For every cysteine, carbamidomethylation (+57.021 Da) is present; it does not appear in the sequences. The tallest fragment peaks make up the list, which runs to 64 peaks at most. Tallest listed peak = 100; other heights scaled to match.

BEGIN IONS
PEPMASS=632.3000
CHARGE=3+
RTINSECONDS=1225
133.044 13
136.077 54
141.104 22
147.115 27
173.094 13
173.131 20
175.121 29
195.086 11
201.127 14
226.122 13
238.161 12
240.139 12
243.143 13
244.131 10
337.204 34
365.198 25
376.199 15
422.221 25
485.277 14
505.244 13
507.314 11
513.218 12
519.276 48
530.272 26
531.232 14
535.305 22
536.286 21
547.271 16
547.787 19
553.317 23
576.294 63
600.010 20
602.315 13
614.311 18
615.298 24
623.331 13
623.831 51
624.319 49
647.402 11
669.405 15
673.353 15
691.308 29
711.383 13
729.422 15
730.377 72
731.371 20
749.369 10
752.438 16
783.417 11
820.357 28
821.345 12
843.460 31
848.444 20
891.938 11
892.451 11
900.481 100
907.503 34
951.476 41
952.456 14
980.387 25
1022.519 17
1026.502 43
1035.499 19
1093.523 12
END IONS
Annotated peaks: [(133.044, "imm C(cam)"), (136.077, "imm Y"), (175.121, "y_1"), (226.122, "b_2-NH3"), (243.143, "b_4^2+"), (376.199, "y_3"), (485.277, "b_4"), (505.244, "y_4"), (691.308, "y_6"), (752.438, "b_7"), (820.357, "y_7"), (980.387, "y_8")]
Putative IDs:
1. NKIEPLGYCEDAESNR [secure, 99%]
Mods: only the fixed ones | Formula: C78H123N23O30S | Explained intensity: 17% | Bonds covered: 8 of 15 | From protein: PHD finger protein 3 (PHF3, Q92576) | Protein positions: 394-409

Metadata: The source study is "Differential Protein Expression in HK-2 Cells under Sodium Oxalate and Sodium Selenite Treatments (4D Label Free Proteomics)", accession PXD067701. Source organism: Homo sapiens. The sample: strain: HK-2; material: cells. The digestion used trypsin. Fragmentation: HCD; instrument: Q Exactive.